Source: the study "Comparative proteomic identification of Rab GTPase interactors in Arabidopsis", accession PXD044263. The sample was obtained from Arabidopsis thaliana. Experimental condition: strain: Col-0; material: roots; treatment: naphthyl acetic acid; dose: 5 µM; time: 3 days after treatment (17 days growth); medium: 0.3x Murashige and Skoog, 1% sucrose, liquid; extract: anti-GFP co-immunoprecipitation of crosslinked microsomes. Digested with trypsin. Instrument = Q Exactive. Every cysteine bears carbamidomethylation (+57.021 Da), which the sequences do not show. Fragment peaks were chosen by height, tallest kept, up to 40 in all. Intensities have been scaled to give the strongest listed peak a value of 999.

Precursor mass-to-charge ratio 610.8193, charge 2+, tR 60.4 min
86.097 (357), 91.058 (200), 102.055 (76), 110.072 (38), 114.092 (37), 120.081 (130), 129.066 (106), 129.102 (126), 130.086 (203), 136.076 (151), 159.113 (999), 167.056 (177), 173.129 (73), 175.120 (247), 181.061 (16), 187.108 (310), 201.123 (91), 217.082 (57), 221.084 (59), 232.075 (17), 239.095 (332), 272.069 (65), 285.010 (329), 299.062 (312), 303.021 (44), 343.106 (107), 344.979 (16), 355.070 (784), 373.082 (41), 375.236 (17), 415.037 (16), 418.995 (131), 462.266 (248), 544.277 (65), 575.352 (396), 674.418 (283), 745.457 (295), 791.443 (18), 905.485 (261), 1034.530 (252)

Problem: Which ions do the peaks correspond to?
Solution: immonium L/I 86.097, immonium E 102.055, a2 159.113, int(LS-28) 173.129, y1 175.120, b2 187.108, int(LS) 201.123, int(CA) 232.075, y3 375.236, y4 462.266, y5 575.352, y6 674.418, y7 745.457, y8 905.485, y9 1034.530

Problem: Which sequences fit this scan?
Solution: SVECAVLSSLR (0.99)

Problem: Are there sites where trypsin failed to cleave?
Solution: No missed sites.

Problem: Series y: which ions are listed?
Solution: y1, y3, y4, y5, y6, y7, y8 and y9.

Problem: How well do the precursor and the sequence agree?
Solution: The m/z calculates to 610.8188, so the error is +0.8 ppm.

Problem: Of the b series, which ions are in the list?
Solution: b2.